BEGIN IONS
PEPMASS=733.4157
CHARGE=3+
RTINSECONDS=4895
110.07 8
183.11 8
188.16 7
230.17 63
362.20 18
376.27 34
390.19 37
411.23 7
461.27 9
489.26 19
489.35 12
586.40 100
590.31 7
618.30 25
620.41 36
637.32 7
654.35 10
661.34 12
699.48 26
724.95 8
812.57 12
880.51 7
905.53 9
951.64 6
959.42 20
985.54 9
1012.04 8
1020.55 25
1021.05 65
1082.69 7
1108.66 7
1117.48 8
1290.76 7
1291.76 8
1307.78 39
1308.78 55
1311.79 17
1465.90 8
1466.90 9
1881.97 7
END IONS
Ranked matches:
- [+229.1629]-C[+57.0215]VEDPETGLRLLPLK[+229.1629] (0.99)
Modifications: a TMT 6/10/11-plex tag on the N-terminus, carbamidomethylation on C1 and a TMT 6/10/11-plex tag on K15
Formula: C92[13C]8H170N22[15N]2O28S
Calculated monoisotopic mass: 2197.2546 Da
Precursor error: -13.3 ppm
Share of listed intensity explained: 59%
Bonds covered: 11 of 14
From protein: Plectin (Plec, Q9QXS1)
Protein positions: 3674-3688
Taxon: Mus musculus
Observed mass: 2197.225 Da
Fragment annotation: 376.27 is y1, 489.35 is y2, 586.40 is y3, 699.48 is y4, 812.57 is y5, 620.41 is y9 2+, 1465.90 is y11, 390.19 is b1, 489.26 is b2, 618.30 is b3, 959.42 is b6, 1117.48 is b8, 951.64 is y6-NH3, 724.95 is y11-NH3 2+, 362.20 is a1, 461.27 is a2, 590.31 is a3, 654.35 is internal PETGLR, 230.17 is cleaved tag, 1466.90 is y11 iso1

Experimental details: The sample is from Mus musculus. Recorded for this sample: run type: fraction series; material: striatum; mixed conditions: vehicle + L-dopa and sitagliptin + L-dopa; fraction: fraction 09. Proteins were proteolysed with trypsin. Instrument and fragmentation method: Orbitrap Exploris 240, HCD.